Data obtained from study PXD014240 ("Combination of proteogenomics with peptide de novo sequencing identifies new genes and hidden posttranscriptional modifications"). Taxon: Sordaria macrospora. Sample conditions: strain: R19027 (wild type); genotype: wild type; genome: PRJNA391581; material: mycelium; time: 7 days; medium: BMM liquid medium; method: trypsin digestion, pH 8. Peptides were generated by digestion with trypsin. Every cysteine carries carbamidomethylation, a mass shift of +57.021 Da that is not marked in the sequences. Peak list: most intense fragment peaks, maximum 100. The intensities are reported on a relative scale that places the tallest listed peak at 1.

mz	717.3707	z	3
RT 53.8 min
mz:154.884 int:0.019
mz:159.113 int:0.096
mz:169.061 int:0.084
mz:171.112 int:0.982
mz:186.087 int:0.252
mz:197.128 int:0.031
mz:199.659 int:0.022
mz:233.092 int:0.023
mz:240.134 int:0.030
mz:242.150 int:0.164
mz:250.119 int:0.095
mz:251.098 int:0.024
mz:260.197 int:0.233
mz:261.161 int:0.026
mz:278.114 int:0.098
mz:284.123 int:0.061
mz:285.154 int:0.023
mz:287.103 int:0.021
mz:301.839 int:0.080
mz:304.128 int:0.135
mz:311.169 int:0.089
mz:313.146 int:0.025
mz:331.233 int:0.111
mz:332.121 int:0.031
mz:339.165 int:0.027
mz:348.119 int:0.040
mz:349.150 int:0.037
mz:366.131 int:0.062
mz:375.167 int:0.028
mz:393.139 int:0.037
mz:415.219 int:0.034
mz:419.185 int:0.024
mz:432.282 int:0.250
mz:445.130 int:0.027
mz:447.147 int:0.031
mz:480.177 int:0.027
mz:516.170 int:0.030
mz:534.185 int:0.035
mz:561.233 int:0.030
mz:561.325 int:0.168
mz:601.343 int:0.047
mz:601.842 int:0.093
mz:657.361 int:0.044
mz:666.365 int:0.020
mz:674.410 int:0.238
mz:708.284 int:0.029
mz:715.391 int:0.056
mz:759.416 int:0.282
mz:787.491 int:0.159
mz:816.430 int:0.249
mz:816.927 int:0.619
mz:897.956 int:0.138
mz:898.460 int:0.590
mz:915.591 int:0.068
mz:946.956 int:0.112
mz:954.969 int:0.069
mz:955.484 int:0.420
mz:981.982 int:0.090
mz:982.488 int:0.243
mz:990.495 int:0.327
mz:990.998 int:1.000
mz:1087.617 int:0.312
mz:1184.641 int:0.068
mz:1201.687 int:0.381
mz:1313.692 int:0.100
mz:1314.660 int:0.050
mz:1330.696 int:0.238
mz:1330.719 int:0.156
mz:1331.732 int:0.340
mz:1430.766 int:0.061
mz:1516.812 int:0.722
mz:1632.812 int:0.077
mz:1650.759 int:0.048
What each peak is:
- 171.11: b2
- 1516.81: y14
- 1201.69: y11
- 990.50: y18²⁺
- 1087.62: y10
- 186.09: internal AN
- 432.28: y4
- 816.43: y15²⁺
- 674.41: y6
- 260.20: y2
- 561.33: y5
- 242.15: b3
- 787.49: y7
- 1330.72: y12
- 897.96: y16²⁺
- 331.23: y3
- 1313.69: y12-NH3
- 278.11: internal NY
- 250.12: internal NY-CO
- 981.98: y18-NH3²⁺
- 954.97: y17²⁺
- 915.59: y8
- 1184.64: y11-NH3
- 366.13: internal YDS
- 715.39: y13²⁺
- 601.34: y11²⁺
- 657.36: y12-NH3²⁺
- 348.12: internal YDS-H2O
- 393.14: internal NYD
- 349.15: internal ANY
- 415.22: internal IETA
- 339.17: b4-NH3
- 285.15: internal VAN
First choice: AVANYDSVENGDKIIETAIK
Est. probability: 99%
Other possibilities: none
Modifications: none | Molecular formula: C93H152N24O34 | Theoretical neutral mass: 2149.0903 Da | Precursor mass error: -0.0 ppm | Matched intensity: 53% | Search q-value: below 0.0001 | Protein: Peroxisomal hydratase-dehydrogenase-epimerase (SMACR_09269, A0A8S8ZHD1) | Position in protein: 69-88